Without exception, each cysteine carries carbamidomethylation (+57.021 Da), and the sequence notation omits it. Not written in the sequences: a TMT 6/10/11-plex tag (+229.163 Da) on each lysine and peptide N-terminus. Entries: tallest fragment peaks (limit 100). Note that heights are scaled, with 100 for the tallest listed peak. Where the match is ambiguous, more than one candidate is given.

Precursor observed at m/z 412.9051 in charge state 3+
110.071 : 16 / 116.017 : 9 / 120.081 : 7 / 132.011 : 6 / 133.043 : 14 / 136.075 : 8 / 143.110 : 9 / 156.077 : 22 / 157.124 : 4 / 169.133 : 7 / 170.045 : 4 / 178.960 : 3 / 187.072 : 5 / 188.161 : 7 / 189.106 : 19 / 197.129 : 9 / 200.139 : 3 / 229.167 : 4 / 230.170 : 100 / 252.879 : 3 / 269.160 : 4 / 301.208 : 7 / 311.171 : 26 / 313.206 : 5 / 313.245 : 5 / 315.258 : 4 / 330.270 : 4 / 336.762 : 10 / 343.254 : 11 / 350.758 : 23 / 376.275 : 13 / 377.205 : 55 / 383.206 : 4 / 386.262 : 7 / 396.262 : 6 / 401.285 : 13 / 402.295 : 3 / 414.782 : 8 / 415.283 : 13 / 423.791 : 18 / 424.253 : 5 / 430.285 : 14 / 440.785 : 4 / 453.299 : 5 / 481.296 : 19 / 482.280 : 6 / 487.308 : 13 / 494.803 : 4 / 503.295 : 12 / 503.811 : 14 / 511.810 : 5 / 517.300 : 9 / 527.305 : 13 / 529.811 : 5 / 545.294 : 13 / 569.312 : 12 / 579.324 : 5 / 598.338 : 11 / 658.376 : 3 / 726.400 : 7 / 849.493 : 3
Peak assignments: y1 +H (156.077), y2 +I (269.160), y3 +N (383.206), y5 +PV (579.324), b1 +M(ox) (377.205), b3 +PA (545.294), b4 +I (658.376), b3-CH4SO (481.296), a3 (517.300), int(PVN) (311.171), int(IPVN) (424.253), imm(H) (110.071), cleaved tag (230.170)
Ranked matches:
1. M(ox)PAIPVNIH: 99%
Modified residues: oxidation on M1 | Theoretical neutral mass: 1235.6899 Da | Precursor error: +2.9 ppm | Backbone bonds with an ion: 6 of 8 | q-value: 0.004 | Protein match: Wnt inhibitory factor 1 (WIF1, Q9Y5W5) | Protein's organism: Homo sapiens | Measured neutral mass: 1235.693 Da

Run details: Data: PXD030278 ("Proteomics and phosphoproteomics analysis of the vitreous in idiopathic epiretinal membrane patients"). Species of origin: Homo sapiens. The sample: material: vitreous humor. For digestion, trypsin was used. Instrument and fragmentation method: Orbitrap Exploris 480, HCD.